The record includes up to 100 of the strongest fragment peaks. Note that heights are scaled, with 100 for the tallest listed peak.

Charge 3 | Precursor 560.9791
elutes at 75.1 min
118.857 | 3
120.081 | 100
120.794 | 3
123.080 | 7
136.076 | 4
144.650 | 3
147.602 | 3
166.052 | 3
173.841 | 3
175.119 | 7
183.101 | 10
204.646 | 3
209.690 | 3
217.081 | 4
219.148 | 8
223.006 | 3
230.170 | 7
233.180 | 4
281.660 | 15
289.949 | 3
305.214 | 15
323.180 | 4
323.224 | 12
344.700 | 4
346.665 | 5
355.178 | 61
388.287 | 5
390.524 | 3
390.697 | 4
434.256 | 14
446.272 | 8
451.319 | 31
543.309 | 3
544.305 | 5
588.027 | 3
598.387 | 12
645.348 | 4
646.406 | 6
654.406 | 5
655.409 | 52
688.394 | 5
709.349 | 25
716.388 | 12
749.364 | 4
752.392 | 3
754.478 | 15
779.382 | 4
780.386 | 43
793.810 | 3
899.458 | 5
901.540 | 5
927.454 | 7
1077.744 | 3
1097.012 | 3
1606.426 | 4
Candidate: [+304.2071]-EQM[+15.9949]AFVGFK[+304.2071] - 0.99
Modifications: a TMTpro tag on the N-terminus, oxidation on M3 and a TMTpro tag on K9 | Molecular formula: C65[13C]14H123N13[15N]4O20S | Precursor mass error: -2.8 ppm | Share of listed intensity explained: 59% | Cleavages seen: 7 of 8 | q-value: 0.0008 | Source protein: Cell migration-inducing and hyaluronan-binding protein (CEMIP, Q8WUJ3) | Position in protein: 1320-1328 | Neutral mass: 1679.915 Da
Annotation:
mz,ion
451.319,y1
598.387,y2
655.409,y3
754.478,y4
901.540,y5
434.256,b1
709.349,b3
780.386,b4
927.454,b5
544.305,b2-H2O
645.348,b3-CH4SO
716.388,b4-CH4SO
752.392,a4
899.458,a5
120.081,immonium F
305.214,intact tag

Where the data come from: The sample was taken from Homo sapiens. Proteins were subjected to digestion with trypsin. Fragmentation: HCD; instrument: Orbitrap Exploris 480.